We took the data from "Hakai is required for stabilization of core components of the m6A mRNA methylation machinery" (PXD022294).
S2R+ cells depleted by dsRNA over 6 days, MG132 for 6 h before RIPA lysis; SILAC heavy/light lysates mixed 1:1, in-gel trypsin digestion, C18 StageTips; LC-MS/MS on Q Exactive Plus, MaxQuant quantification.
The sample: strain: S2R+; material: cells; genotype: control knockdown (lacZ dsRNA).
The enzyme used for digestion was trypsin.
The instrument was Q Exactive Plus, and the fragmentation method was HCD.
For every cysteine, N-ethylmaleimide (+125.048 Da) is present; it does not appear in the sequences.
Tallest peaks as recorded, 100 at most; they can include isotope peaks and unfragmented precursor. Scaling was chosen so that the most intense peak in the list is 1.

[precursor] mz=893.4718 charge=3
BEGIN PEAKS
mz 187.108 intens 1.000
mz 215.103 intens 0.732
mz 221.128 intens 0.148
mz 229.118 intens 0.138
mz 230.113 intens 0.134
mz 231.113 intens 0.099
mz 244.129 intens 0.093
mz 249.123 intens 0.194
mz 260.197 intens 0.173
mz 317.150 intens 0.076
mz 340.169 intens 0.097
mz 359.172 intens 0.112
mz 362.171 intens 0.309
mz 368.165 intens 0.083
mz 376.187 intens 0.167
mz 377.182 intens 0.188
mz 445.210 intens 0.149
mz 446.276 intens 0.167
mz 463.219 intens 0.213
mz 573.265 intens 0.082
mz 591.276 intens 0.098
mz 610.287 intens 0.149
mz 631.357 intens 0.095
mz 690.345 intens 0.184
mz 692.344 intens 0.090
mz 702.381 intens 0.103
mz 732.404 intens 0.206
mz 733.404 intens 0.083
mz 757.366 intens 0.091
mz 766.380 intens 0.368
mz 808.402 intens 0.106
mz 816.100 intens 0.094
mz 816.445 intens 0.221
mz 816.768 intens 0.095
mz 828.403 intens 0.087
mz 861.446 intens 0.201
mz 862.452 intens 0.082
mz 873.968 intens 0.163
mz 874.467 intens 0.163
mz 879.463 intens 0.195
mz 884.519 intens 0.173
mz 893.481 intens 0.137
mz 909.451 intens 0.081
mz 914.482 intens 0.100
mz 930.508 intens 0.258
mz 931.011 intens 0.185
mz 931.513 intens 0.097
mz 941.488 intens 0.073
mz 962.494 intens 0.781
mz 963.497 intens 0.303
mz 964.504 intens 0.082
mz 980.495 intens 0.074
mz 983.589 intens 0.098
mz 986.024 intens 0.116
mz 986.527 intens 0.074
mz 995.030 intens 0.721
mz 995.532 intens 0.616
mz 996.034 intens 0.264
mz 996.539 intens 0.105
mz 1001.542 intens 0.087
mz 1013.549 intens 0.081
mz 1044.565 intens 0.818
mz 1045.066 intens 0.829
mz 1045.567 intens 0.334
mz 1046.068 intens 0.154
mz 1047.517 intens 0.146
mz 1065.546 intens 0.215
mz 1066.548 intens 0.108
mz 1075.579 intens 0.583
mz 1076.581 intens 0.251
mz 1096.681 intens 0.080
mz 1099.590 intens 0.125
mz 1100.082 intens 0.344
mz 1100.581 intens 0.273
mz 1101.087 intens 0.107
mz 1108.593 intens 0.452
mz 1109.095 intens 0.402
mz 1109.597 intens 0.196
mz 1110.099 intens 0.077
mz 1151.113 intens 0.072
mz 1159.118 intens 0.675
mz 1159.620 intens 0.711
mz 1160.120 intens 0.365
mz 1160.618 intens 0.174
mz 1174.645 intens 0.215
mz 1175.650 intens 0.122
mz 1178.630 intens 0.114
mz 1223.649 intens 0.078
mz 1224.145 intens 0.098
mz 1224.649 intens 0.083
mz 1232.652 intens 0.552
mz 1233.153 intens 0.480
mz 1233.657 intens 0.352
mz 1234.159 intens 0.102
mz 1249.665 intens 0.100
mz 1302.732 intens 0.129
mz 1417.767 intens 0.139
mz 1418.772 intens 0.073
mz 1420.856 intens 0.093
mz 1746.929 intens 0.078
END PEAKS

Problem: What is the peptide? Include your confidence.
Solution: {"DVFTQVEIDTLDKVITETNAWLK": 0.99}

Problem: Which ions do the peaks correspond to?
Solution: a2 187.108; b2 215.103; int. FT-CO 221.128; int. VE 229.118; int. TQ 230.113; int. FT-H2O 231.113; int. DK 244.129; int. FT 249.123; y2 260.197; int. FTQ-H2O 359.172; b3 362.171; int. FTQ 377.182; b4-H2O 445.210; y3 446.276; b4 463.219; b5-H2O 573.265; b5 591.276; y5 631.357; b6 690.345; y6 732.404; y6 isotope 733.404; y7 861.446; y7 isotope 862.452; y15(2+) 873.968; y15(2+) isotope 874.467; y16(2+) 930.508; y16(2+) isotope 931.011; y16(2+) 2nd isotope 931.513; y8 962.494; y8 isotope 963.497; y8 2nd isotope 964.504; y17-H2O(2+) 986.024; y17-H2O(2+) isotope 986.527; y17(2+) 995.030; y17(2+) isotope 995.532; y17(2+) 2nd isotope 996.034; y17(2+) 3rd isotope 996.539; y18(2+) 1044.565; y18(2+) isotope 1045.066; y18(2+) 2nd isotope 1045.567; y18(2+) 3rd isotope 1046.068; y9 1075.579; y9 isotope 1076.581; y19-H2O(2+) 1099.590; y19-NH3(2+) 1100.082; y19-NH3(2+) isotope 1100.581; y19-NH3(2+) 2nd isotope 1101.087; y19(2+) 1108.593; y19(2+) isotope 1109.095; y19(2+) 2nd isotope 1109.597; y19(2+) 3rd isotope 1110.099; y20(2+) 1159.118; y20(2+) isotope 1159.620; y20(2+) 2nd isotope 1160.120; y20(2+) 3rd isotope 1160.618; y10 1174.645; y10 isotope 1175.650; y21-H2O(2+) 1223.649; y21-H2O(2+) isotope 1224.145; y21-H2O(2+) 2nd isotope 1224.649; y21(2+) 1232.652; y21(2+) isotope 1233.153; y21(2+) 2nd isotope 1233.657; y21(2+) 3rd isotope 1234.159; y11 1302.732; y12 1417.767; y12 isotope 1418.772; y15 1746.929